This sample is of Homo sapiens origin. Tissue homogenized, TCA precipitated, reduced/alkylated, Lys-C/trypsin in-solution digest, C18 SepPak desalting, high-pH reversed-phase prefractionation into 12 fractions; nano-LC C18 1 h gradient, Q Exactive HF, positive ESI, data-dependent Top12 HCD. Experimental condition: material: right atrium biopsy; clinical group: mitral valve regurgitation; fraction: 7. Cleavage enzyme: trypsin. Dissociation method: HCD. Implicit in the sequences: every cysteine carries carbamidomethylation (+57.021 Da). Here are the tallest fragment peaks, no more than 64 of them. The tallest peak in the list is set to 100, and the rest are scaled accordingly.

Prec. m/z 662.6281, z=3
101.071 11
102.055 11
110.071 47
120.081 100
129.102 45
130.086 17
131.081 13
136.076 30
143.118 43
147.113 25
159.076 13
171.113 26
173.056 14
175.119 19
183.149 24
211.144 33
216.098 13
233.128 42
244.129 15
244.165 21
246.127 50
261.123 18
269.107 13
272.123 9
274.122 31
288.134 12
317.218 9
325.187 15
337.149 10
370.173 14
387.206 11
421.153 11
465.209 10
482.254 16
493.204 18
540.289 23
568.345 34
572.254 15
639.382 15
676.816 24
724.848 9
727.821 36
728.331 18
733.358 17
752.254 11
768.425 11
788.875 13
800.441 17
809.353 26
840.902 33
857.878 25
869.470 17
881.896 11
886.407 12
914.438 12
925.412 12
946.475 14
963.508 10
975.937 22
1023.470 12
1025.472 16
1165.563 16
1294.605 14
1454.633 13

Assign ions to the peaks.
147.113 y1+; 317.218 y3+; 800.441 y7+; 963.508 y8+; 482.254 y8++; 1165.563 y10+; 1294.605 y11+; 1454.633 y12+; 727.821 y12++; 809.353 y13++; 857.878 y14++; 572.254 y14+++; 173.056 b2+; 272.123 b3+; 129.102 y1-H2O+; 130.086 y1-NH3+; 946.475 y8-NH3+; 244.129 a3+; 421.153 internal PYC; 752.254 internal PYCESD; 101.071 Q immonium; 102.055 E immonium; 110.071 H immonium; 120.081 F immonium; 136.076 Y immonium

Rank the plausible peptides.
DGVPYCESDYHAQFGIK (confidence 0.99)